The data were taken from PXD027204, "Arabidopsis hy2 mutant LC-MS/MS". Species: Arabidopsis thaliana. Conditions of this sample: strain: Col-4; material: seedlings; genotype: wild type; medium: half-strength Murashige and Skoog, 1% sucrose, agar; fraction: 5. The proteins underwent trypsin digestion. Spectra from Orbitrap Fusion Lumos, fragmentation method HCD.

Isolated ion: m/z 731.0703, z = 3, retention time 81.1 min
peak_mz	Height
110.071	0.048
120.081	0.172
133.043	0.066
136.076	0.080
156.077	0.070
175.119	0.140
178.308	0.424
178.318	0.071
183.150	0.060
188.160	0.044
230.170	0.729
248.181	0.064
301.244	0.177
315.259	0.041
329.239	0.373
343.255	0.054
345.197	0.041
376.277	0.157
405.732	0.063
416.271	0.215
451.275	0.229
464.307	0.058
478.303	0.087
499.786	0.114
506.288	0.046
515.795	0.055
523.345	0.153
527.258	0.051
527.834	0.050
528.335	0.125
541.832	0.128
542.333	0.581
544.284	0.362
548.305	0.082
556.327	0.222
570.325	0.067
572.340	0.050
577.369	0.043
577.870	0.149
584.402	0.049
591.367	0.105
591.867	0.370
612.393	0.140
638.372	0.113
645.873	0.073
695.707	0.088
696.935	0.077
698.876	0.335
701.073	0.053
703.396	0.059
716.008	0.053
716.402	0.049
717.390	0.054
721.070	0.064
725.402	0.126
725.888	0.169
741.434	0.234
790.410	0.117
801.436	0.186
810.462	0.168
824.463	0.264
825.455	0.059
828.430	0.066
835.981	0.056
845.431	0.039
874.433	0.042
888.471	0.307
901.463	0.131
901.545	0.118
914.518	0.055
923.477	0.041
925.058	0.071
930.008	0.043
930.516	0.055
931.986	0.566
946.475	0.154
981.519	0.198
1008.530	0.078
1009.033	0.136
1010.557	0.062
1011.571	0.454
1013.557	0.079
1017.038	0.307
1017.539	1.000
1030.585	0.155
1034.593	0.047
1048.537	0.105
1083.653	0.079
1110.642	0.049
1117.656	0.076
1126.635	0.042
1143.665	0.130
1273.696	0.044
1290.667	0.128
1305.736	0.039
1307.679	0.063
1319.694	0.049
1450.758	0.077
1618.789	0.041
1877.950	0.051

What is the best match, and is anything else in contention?
(tmt)-VSPVEC(cam)FLEK(tmt)PNTGR
Est. probability: 99%
Could also be: none close

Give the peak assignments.
imm(F): 120.081
imm(C(cam)): 133.043
y1: 175.119
tag ion: 230.170
a1: 301.244
b1: 329.239
b2: 416.271
y6(2+): 451.275
y7(2+): 515.795
y5-NH3: 527.258
y5: 544.284
y8(2+): 572.340
a4: 584.402
b4: 612.393
y9(2+): 645.873
p-NH3(3+): 725.402
y10(2+): 725.888
b5: 741.434
y11(2+): 790.410
b10(2+): 824.463
y13(2+): 888.471
b6: 901.463
y6: 901.545
y14-NH3(2+): 923.477
b12(2+): 930.008
b12(2+) isotope: 930.516
y14(2+): 931.986
y7-NH3: 1013.557
y7: 1030.585
b7: 1048.537
y8-NH3: 1126.635
y8: 1143.665
b9: 1290.667
y10: 1450.758
Probable second peptide in the scan: (tmt)-DGK(tmt)PVQVPIYDFK(tmt)/3 at m/z 731.77, with y1 376.277, y2 523.345, y3 638.372, y4 801.436, y5 914.518, y6 1011.571, b6 1083.653, y7 1110.642